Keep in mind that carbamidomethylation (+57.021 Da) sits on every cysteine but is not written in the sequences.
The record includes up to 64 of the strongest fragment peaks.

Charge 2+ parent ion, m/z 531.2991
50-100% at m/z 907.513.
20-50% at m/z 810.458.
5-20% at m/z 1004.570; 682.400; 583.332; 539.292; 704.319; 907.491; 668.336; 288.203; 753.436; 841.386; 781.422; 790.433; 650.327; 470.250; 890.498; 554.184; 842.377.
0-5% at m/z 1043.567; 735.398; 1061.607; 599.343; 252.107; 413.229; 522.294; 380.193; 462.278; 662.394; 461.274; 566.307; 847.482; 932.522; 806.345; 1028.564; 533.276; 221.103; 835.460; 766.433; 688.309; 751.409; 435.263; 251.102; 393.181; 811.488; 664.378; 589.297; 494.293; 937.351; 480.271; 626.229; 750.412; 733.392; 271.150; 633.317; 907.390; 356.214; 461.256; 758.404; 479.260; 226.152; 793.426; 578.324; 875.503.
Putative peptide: GPPGAVLGTHR (confidence 99%)
Formula: C46H76N16O13; Calculated mass: 1060.5778 Da; Intensity explained: 54%; Backbone bonds with an ion: 9 of 10; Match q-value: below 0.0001; Measured neutral mass: 1060.584 Da; Order not shown by the fragments: H10-R11
Peak annotations: 907.513 (y9+) | 810.458 (y8+) | 1004.570 (y10+) | 682.400 (y6+) | 583.332 (y5+) | 753.436 (y7+) | 470.250 (y4+) | 413.229 (y3+) | 522.294 (precursor-H2O++) | 380.193 (b5+) | 566.307 (y5-NH3+) | 750.412 (b9+) | 461.256 (b6-H2O+) | 479.260 (b6+) | 793.426 (y8-NH3+)

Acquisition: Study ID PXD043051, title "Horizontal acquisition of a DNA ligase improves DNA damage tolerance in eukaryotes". Organism: Adineta vaga. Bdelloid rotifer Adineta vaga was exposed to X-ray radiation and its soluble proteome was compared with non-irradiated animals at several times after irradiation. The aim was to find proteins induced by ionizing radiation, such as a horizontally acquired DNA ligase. Sample details: material: whole animal soluble protein extract. Digested with trypsin. These spectra were measured on timsTOF Pro.